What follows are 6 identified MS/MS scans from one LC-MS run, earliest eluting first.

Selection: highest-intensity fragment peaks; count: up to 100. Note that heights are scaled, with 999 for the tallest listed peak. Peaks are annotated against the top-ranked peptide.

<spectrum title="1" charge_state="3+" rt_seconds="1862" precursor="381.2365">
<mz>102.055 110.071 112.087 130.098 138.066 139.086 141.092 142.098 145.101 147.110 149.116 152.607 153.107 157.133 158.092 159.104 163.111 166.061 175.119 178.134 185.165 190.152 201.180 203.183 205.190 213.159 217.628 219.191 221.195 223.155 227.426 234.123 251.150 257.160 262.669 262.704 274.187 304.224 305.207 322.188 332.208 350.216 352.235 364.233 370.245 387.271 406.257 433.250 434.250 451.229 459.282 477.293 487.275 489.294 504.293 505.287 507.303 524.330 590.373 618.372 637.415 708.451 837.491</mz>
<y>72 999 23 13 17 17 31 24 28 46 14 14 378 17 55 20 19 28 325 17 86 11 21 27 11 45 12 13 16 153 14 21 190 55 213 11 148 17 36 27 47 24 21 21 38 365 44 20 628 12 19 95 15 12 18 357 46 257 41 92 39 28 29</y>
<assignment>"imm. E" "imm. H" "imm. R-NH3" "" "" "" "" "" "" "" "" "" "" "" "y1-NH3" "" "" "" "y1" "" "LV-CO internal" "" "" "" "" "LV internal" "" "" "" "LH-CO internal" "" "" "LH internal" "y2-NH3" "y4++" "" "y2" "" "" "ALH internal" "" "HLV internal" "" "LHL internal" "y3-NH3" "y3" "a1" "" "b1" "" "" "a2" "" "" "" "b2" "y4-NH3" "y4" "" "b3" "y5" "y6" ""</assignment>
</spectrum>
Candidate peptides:
* [+304.2054]-EALHLVR (very strong)
From protein: Regulatory factor X5 (RFX5, A0A452FEG4) | Residues: 575-581 | Precursor neutral mass: 1140.688 Da

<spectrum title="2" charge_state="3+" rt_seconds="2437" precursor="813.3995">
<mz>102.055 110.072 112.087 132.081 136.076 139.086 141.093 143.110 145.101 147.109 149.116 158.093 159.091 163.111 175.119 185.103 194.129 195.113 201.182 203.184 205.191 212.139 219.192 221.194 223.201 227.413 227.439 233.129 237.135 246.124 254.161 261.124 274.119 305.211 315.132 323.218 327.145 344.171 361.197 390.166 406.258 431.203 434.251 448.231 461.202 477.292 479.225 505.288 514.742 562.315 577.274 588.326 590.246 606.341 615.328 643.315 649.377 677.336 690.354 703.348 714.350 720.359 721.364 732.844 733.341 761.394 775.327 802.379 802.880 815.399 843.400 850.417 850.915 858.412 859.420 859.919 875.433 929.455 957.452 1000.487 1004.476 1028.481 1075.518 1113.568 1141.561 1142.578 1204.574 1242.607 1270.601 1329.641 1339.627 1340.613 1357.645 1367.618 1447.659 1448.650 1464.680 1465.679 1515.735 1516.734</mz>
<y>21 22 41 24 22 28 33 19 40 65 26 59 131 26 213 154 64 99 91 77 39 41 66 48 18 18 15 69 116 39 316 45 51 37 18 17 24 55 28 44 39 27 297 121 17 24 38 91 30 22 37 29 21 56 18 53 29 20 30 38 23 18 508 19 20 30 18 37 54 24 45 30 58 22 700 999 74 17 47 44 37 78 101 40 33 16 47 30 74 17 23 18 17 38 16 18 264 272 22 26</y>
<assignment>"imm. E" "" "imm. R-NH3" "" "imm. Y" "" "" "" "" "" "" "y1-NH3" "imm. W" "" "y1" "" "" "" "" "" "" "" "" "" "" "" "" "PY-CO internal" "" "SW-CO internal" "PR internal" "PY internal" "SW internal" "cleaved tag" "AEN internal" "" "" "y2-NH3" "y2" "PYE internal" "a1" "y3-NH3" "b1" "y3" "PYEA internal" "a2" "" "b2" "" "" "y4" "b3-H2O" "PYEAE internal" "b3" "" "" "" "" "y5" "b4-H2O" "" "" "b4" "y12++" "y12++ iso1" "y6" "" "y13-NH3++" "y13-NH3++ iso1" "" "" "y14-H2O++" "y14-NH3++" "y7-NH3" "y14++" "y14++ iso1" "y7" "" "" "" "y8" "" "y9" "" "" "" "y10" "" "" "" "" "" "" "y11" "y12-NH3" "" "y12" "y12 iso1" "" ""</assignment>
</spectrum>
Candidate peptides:
* [+304.2054]-EATDPRPYEAENAIESWR (very strong)
From protein: F-actin-capping protein subunit alpha (CAPZA2, A0A452EHZ3) | Residues: 104-121 | Precursor neutral mass: 2437.177 Da

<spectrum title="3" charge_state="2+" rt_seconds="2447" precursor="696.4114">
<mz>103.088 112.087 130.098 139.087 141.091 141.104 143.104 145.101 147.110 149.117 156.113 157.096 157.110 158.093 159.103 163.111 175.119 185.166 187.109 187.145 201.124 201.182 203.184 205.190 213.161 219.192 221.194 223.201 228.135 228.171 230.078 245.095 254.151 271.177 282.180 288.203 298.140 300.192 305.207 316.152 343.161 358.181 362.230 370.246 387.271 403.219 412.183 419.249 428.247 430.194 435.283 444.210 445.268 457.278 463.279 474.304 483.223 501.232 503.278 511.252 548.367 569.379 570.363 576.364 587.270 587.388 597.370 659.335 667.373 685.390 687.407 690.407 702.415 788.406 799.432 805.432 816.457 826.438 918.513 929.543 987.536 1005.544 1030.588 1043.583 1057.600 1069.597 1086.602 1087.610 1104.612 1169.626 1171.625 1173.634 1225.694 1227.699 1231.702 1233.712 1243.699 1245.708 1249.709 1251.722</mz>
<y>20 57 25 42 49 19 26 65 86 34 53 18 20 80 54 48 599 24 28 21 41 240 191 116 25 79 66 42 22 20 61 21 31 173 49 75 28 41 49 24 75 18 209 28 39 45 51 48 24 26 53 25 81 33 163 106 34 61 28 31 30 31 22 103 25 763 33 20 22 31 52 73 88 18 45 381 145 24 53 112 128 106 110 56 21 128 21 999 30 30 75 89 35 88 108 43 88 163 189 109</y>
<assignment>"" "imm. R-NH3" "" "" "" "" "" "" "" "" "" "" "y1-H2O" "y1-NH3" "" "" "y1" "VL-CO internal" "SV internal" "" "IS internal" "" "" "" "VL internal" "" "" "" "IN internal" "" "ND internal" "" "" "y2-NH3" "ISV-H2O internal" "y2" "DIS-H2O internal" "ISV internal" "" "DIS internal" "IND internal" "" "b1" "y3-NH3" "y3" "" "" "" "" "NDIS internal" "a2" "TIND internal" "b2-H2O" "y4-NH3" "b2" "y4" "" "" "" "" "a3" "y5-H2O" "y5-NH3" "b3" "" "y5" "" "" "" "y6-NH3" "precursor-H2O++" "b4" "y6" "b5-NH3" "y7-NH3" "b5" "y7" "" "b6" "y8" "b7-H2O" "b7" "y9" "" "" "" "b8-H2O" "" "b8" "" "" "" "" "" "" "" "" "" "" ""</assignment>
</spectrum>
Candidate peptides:
* [+304.2054]-GTINDISVLR (very strong)
Precursor neutral mass: 1390.808 Da

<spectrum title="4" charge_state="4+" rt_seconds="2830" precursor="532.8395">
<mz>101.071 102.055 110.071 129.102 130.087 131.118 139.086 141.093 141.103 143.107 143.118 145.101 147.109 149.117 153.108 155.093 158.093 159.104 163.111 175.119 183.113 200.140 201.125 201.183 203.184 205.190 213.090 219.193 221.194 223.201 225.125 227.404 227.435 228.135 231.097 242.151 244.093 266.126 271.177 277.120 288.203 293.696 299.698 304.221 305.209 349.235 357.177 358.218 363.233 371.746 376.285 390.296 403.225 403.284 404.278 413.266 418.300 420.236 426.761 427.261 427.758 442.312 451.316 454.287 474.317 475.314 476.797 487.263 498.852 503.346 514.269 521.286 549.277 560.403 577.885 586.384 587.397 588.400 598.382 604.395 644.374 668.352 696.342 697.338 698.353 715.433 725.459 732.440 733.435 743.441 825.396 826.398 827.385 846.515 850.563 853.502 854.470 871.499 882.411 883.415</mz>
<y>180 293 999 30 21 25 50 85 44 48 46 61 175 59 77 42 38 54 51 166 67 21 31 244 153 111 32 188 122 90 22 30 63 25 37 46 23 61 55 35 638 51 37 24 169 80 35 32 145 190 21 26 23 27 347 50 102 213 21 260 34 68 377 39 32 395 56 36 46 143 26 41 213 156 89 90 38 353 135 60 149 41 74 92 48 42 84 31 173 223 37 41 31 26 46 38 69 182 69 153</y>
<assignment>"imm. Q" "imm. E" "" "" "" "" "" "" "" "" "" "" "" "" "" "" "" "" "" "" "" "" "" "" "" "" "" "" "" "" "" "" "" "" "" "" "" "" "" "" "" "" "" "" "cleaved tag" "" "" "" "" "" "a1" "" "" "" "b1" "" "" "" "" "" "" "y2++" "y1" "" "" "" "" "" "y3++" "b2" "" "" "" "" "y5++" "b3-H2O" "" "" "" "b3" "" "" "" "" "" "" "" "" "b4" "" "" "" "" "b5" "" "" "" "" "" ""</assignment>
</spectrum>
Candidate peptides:
* [+304.2054]-VVTELQSALK[+304.2054]K[+304.2054] (strong)
From protein: Lipid-binding serum glycoprotein N-terminal domain-containing protein (A0A452FVB9) | Residues: 26-36 | Precursor neutral mass: 2127.329 Da
Likely co-fragmented peptide: [+304.2054]-LGLHQVLQDLR, 3+, precursor 532.65. Ions: y1 (175.12), y2 (288.20), y3 (403.23), b2 (475.31), b3 (588.40), b4 (725.46), y6 (743.44), y7 (871.50)

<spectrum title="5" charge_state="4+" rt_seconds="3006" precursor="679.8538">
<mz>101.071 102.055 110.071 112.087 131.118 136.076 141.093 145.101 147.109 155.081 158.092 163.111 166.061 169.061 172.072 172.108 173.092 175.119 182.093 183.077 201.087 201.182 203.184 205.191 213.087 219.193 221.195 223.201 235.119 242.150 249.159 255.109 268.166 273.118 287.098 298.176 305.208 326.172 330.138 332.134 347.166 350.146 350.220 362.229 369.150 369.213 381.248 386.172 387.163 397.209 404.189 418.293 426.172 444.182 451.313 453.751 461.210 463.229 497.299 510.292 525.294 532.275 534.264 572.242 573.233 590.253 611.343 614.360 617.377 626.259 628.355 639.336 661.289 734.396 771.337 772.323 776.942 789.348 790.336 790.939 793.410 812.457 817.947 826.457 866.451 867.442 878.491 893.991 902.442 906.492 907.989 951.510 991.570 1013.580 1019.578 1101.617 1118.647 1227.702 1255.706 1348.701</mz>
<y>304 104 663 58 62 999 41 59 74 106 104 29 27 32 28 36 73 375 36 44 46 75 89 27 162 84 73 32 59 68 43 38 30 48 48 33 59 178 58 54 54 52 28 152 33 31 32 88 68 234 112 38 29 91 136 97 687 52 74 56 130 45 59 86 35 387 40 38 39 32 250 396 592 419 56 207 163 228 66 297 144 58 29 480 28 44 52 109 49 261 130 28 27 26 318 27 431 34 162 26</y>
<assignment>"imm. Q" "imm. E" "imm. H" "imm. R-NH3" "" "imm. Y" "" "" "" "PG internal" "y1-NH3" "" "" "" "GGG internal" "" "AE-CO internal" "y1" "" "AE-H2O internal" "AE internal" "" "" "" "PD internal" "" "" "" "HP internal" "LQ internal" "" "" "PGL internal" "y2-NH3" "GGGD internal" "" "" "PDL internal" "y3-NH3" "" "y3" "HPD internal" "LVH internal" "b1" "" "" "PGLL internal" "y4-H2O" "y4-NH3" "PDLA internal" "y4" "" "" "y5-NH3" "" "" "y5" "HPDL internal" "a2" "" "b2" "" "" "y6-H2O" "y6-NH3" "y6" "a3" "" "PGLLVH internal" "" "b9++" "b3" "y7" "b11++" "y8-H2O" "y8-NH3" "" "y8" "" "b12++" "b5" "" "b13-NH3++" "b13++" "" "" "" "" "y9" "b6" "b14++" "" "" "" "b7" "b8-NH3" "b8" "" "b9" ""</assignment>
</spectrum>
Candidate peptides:
* [+304.2054]-GYNPGLLVHPDLAYLQAEGGGDR (very strong)
Precursor neutral mass: 2715.386 Da

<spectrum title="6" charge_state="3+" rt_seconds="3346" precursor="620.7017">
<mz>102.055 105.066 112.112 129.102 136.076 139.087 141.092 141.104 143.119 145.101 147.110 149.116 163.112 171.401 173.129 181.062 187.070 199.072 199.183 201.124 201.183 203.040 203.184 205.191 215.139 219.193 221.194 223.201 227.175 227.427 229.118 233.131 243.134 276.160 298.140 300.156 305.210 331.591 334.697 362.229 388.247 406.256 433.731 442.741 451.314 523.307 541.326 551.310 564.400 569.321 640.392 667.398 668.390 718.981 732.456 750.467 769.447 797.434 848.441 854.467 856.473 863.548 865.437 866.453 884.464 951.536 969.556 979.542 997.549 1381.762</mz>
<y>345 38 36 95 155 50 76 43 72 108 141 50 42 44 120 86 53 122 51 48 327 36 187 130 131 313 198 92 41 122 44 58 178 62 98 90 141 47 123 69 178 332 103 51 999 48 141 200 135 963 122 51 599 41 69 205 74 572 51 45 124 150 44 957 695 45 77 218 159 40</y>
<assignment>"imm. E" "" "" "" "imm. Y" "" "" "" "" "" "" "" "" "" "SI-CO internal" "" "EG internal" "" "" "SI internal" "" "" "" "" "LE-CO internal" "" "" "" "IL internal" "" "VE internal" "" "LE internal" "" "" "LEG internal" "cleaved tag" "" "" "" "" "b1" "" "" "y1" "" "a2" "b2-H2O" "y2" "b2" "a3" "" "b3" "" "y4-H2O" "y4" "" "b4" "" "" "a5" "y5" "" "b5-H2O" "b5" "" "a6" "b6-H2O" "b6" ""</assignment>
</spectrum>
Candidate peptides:
* [+304.2054]-TYVESILEGIK[+304.2054] (very strong)
Precursor neutral mass: 1859.083 Da

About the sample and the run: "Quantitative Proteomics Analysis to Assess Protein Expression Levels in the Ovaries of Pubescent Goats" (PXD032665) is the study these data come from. Sample: Capra hircus. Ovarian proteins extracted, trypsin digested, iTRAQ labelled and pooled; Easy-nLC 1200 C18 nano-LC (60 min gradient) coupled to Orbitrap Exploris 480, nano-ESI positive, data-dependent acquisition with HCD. The protease used was trypsin.